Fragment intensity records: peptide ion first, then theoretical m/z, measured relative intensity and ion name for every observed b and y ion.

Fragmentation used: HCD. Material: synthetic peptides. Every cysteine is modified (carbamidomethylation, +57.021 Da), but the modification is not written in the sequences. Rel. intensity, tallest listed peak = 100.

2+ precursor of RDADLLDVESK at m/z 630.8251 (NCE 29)
147.11 Th / 20 y1
234.14 Th / 80 y2
272.14 Th / 4 b2
342.69 Th / 3 b6^2
363.19 Th / 14 y3
400.20 Th / 7 b7^2
449.74 Th / 5 b8^2
458.20 Th / 24 b4
462.26 Th / 30 y4
514.26 Th / 3 b9^2
571.28 Th / 12 b5
577.28 Th / 7 y5
684.37 Th / 18 b6
690.37 Th / 2 y6
799.39 Th / 100 b7
803.45 Th / 11 y7
898.46 Th / 28 b8
989.51 Th / 2 y9
1027.51 Th / 66 b9
1104.54 Th / 2 y10
1114.54 Th / 15 b10

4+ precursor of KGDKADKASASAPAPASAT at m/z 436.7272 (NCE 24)
120.07 Th / 30 y1
191.10 Th / 5 y2
301.15 Th / 1 b3
377.53 Th / 6 b12^3
407.72 Th / 1 b8^2
409.88 Th / 14 b13^3
433.56 Th / 14 b14^3
446.22 Th / 5 y5
451.24 Th / 2 b9^2
465.91 Th / 8 b15^3
486.76 Th / 6 b10^2
489.59 Th / 4 b16^3
518.60 Th / 3 b17^3
530.28 Th / 10 b11^2
565.79 Th / 60 b12^2
614.31 Th / 7 y7
615.31 Th / 3 b6
649.84 Th / 100 b14^2
733.88 Th / 13 b16^2
777.40 Th / 4 b17^2
1130.58 Th / 1 b12

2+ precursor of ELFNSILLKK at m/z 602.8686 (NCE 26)
147.11 Th / 26 y1
243.13 Th / 54 b2
275.21 Th / 32 y2
388.29 Th / 20 y3
390.20 Th / 7 b3
408.27 Th / 8 y7^2
481.81 Th / 76 y8^2
501.38 Th / 25 y4
504.25 Th / 4 b4
538.35 Th / 27 y9^2
591.28 Th / 5 b5
614.46 Th / 18 y5
701.49 Th / 39 y6
704.36 Th / 4 b6
815.53 Th / 68 y7
817.45 Th / 5 b7
930.53 Th / 3 b8
962.60 Th / 100 y8
1058.62 Th / 3 b9
1075.69 Th / 1 y9

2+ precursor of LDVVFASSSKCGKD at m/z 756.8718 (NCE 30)
229.12 Th / 72 b2
319.16 Th / 5 y3
328.19 Th / 100 b3
427.26 Th / 36 b4
470.21 Th / 6 y9^2
479.19 Th / 9 y4
543.75 Th / 19 y10^2
574.32 Th / 6 b5
593.28 Th / 23 y11^2
607.29 Th / 6 y5
642.82 Th / 13 y12^2
694.32 Th / 8 y6
781.35 Th / 10 y7
868.38 Th / 30 y8
939.42 Th / 44 y9
1086.49 Th / 75 y10
1185.56 Th / 35 y11
1251.60 Th / 7 b12

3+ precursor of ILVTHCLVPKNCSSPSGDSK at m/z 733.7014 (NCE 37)
147.11 Th / 23 y1
227.18 Th / 78 b2
234.14 Th / 69 y2
349.17 Th / 10 y3
406.19 Th / 17 y4
493.23 Th / 13 y5
564.35 Th / 7 b5
590.28 Th / 100 y6
632.29 Th / 18 y12^2
677.31 Th / 30 y7
724.38 Th / 52 b6
764.34 Th / 19 y8
837.47 Th / 31 b7
924.37 Th / 30 y9
936.53 Th / 16 b8
1038.42 Th / 39 y10
1166.51 Th / 10 y11
1263.56 Th / 59 y12

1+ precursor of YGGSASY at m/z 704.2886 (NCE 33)
182.08 Th / 59 y1
221.09 Th / 100 b2
269.11 Th / 91 y2
278.11 Th / 57 b3
365.15 Th / 32 b4
436.18 Th / 24 b5
523.21 Th / 29 b6

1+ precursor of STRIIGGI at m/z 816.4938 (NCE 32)
189.09 Th / 19 b2
189.12 Th / 7 y2
246.14 Th / 14 y3
345.19 Th / 100 b3
359.23 Th / 16 y4
458.27 Th / 32 b4
472.31 Th / 11 y5
571.36 Th / 30 b5
628.41 Th / 28 y6
685.40 Th / 23 b7
729.46 Th / 7 y7

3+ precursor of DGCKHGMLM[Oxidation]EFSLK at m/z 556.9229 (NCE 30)
147.11 Th / 100 y1
173.06 Th / 13 b2
260.20 Th / 30 y2
299.62 Th / 26 b5^2
328.13 Th / 38 b6^2
333.09 Th / 13 b3
347.23 Th / 21 y3
385.69 Th / 8 y6^2
393.65 Th / 34 b7^2
442.23 Th / 23 y7^2
450.20 Th / 34 b8^2
494.30 Th / 25 y4
523.71 Th / 7 b9^2
536.26 Th / 57 y9^2
588.24 Th / 30 b10^2
604.79 Th / 23 y10^2
623.34 Th / 43 y5
655.26 Th / 16 b6
661.77 Th / 8 b11^2
668.84 Th / 16 y11^2
705.29 Th / 13 b12^2
748.86 Th / 13 y12^2
761.83 Th / 11 b13^2
770.38 Th / 56 y6
777.37 Th / 18 y13^2
786.30 Th / 20 b7
883.46 Th / 23 y7
1071.52 Th / 8 y9

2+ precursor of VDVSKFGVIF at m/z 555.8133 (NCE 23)
166.09 Th / 100 y1
215.10 Th / 53 b2
279.17 Th / 33 y2
314.17 Th / 16 b3
401.20 Th / 7 b4
416.73 Th / 8 b8^2
448.77 Th / 14 y8^2
473.27 Th / 24 b9^2
529.30 Th / 5 b5
582.33 Th / 7 y5
676.37 Th / 4 b6
710.42 Th / 12 y6
733.39 Th / 5 b7
797.46 Th / 70 y7
832.46 Th / 93 b8
896.52 Th / 74 y8
945.54 Th / 78 b9
1011.55 Th / 33 y9

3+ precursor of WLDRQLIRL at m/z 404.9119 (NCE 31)
132.10 Th / 6 y1
288.20 Th / 9 y2
399.77 Th / 20 y6^2
401.29 Th / 10 y3
457.28 Th / 100 y7^2
513.82 Th / 88 y8^2
541.32 Th / 11 b8^2
571.30 Th / 1 b4
642.43 Th / 7 y5

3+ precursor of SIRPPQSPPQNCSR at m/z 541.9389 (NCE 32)
175.12 Th / 4 y1
201.12 Th / 11 b2
227.64 Th / 2 b4^2
276.17 Th / 2 b5^2
340.20 Th / 8 b6^2
357.22 Th / 18 b3
381.17 Th / 26 y6^2
383.71 Th / 9 b7^2
422.18 Th / 3 y3
429.70 Th / 100 y7^2
432.24 Th / 7 b8^2
454.28 Th / 2 b4
473.21 Th / 5 y8^2
480.77 Th / 1 b9^2
536.22 Th / 10 y4
585.77 Th / 1 y10^2
634.30 Th / 8 y11^2
664.28 Th / 11 y5
679.39 Th / 20 b6
712.35 Th / 22 y12^2
761.34 Th / 77 y6
766.42 Th / 51 b7
858.39 Th / 30 y7
945.42 Th / 16 y8

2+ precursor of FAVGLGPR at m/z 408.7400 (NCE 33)
175.12 Th / 4 y1
219.11 Th / 43 b2
272.17 Th / 3 y2
299.69 Th / 1 y6^2
318.18 Th / 2 b3
329.19 Th / 18 y3
375.20 Th / 1 b4
442.28 Th / 12 y4
499.30 Th / 97 y5
598.37 Th / 100 y6
669.40 Th / 41 y7